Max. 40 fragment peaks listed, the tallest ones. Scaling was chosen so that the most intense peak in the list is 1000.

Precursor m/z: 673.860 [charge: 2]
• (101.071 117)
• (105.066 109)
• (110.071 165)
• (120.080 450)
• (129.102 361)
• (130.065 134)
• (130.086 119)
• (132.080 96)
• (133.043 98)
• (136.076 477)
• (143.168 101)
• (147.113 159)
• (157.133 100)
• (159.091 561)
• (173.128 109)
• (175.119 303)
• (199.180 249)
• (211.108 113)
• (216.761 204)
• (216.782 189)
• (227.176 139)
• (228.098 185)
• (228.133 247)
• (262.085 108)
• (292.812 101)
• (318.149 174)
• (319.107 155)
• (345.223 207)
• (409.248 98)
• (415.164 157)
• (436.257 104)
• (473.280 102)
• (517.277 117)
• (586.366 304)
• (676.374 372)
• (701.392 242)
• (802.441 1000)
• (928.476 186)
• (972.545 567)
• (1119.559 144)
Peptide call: LNM[Oxidation]GITDLQGLR
Estimated probability: 0.99
Mods: oxidation on M3
Monoisotopic mass: 1345.7024 Da
Share of listed intensity explained: 41%
Backbone bonds with an ion: 8 of 11
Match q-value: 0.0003
Assignments:
• (101.071 117) "immonium Q"
• (105.066 109) "?"
• (110.071 165) "?"
• (120.080 450) "?"
• (129.102 361) "?"
• (130.065 134) "?"
• (130.086 119) "?"
• (132.080 96) "?"
• (133.043 98) "?"
• (136.076 477) "?"
• (143.168 101) "?"
• (147.113 159) "?"
• (157.133 100) "?"
• (159.091 561) "?"
• (173.128 109) "?"
• (175.119 303) "y1"
• (199.180 249) "?"
• (211.108 113) "b2-NH3"
• (216.761 204) "?"
• (216.782 189) "?"
• (227.176 139) "?"
• (228.098 185) "?"
• (228.133 247) "b2"
• (262.085 108) "?"
• (292.812 101) "?"
• (318.149 174) "int M[Oxidation]GI"
• (319.107 155) "int NM[Oxidation]G"
• (345.223 207) "y3"
• (409.248 98) "?"
• (415.164 157) "b4-NH3"
• (436.257 104) "?"
• (473.280 102) "y4"
• (517.277 117) "?"
• (586.366 304) "y5"
• (676.374 372) "?"
• (701.392 242) "y6"
• (802.441 1000) "y7"
• (928.476 186) "?"
• (972.545 567) "y9"
• (1119.559 144) "?"

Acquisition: Species: Homo sapiens. Recorded for this sample: material: wound fluid; clinical group: fingertip amputation wound; treatment: silicone finger cap. Digestion was done with trypsin. Spectrometer: Q Exactive HF.